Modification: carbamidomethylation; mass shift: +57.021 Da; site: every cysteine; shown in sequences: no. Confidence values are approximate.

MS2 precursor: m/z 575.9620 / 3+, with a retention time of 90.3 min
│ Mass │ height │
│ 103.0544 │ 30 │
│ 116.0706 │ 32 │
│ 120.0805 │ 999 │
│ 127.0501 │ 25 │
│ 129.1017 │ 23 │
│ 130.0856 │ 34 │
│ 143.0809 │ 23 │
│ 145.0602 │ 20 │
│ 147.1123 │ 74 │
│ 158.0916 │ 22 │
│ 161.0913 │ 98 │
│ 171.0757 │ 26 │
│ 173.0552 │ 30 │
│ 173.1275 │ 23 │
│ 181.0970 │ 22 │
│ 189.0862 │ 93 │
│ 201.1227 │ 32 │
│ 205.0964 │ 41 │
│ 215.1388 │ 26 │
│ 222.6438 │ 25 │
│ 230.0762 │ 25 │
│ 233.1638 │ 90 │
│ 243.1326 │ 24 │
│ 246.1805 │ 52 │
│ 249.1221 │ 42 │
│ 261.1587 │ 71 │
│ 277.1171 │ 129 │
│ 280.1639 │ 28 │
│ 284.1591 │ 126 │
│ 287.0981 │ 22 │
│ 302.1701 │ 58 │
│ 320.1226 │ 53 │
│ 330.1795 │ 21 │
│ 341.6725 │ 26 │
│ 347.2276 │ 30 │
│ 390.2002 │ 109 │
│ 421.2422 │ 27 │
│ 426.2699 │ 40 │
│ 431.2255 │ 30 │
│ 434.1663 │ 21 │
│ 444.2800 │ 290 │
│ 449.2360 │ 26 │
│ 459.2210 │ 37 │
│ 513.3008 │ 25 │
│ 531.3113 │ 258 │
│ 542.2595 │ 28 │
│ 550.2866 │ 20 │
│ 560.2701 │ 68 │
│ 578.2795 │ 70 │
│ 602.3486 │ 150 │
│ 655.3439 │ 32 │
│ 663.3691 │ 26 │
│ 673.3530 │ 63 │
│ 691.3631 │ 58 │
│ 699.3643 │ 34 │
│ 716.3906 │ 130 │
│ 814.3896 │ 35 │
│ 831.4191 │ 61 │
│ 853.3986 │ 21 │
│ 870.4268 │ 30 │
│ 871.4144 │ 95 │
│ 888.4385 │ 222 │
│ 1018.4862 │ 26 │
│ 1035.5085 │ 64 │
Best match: TSLFELFGDNASPTVK
Reliability: very strong
PTMs: none; Elemental formula: C78H120N18O26; Precursor mass error: +1.2 ppm; Matched intensity: 92%; Neutral mass: 1724.864 Da; Residues whose order the peaks leave open: T1-S2
Fragment assignments: immonium F 120.0805, y1-H2O 129.1017, y1-NH3 130.0856, int. GD-CO 145.0602, y1 147.1123, a2 161.0913, b2-H2O 171.0757, int. GD 173.0552, int. SL-CO 173.1275, b2 189.0862, int. SL 201.1227, int. FG 205.0964, int. EL-CO 215.1388, y4(2+) 222.6438, int. DN 230.0762, int. LF-CO 233.1638, int. EL 243.1326, y2 246.1805, int. FE-CO 249.1221, int. LF 261.1587, int. FE 277.1171, b3-H2O 284.1591, int. GDN 287.0981, b3 302.1701, int. FGD 320.1226, y3 347.2276, int. LFE 390.2002, a4 421.2422, y4-H2O 426.2699, b4-H2O 431.2255, int. FGDN 434.1663, y4 444.2800, b4 449.2360, y5-H2O 513.3008, y5 531.3113, a5 550.2866, b5-H2O 560.2701, b5 578.2795, y6 602.3486, a6 663.3691, b6-H2O 673.3530, b6 691.3631, y7-NH3 699.3643, y7 716.3906, y8-NH3 814.3896, y8 831.4191, y9-H2O 870.4268, y9-NH3 871.4144, y9 888.4385, y10-NH3 1018.4862, y10 1035.5085

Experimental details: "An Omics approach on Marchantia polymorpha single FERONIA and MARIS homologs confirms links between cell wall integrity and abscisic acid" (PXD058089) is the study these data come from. Derived from Marchantia polymorpha. Sample conditions: run type: fraction series; material: thallus with rhizoids; pooled conditions: Tak-1, Tak-2, Mpfer-1, Mpmri-1; extract: strong cation exchange fractionation; fraction: SCX fraction 8. The protease here was trypsin. Acquisition: HCD on Q Exactive Plus.